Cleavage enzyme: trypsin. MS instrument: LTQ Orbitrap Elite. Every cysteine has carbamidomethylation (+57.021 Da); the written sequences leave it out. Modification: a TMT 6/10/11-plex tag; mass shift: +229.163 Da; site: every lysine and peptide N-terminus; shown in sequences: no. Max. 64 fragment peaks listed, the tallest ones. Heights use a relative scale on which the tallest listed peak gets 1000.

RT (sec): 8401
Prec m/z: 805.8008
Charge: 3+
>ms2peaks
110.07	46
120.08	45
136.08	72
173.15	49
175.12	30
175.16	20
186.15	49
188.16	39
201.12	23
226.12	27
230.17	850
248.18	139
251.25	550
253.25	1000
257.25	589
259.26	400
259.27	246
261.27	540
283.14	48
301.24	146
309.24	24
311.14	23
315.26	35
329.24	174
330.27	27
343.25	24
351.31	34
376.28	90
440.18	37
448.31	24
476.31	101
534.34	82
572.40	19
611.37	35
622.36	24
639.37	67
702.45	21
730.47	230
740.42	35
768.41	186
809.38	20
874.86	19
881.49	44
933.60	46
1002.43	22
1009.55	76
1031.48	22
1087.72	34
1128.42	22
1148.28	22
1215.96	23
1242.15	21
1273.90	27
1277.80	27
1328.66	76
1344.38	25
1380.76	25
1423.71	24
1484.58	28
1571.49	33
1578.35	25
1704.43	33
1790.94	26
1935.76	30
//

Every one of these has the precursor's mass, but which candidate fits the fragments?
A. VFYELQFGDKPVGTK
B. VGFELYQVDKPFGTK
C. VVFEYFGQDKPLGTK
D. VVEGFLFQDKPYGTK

VFYELQFGDKPVGTK, choice A. Count of matched b and y ions: 10 for A, 3 for B, 3 for C and 3 for D.

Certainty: near certain
Assigned peaks: 120.08 -> immonium F, 136.08 -> immonium Y, 230.17 -> cleaved tag, 301.24 -> a1, 329.24 -> b1, 376.28 -> y1, 440.18 -> int FYE, 448.31 -> a2, 476.31 -> b2, 534.34 -> y3, 611.37 -> a3, 639.37 -> b3, 730.47 -> y5, 740.42 -> a4, 768.41 -> b4, 881.49 -> b5, 1009.55 -> b6, 1087.72 -> y6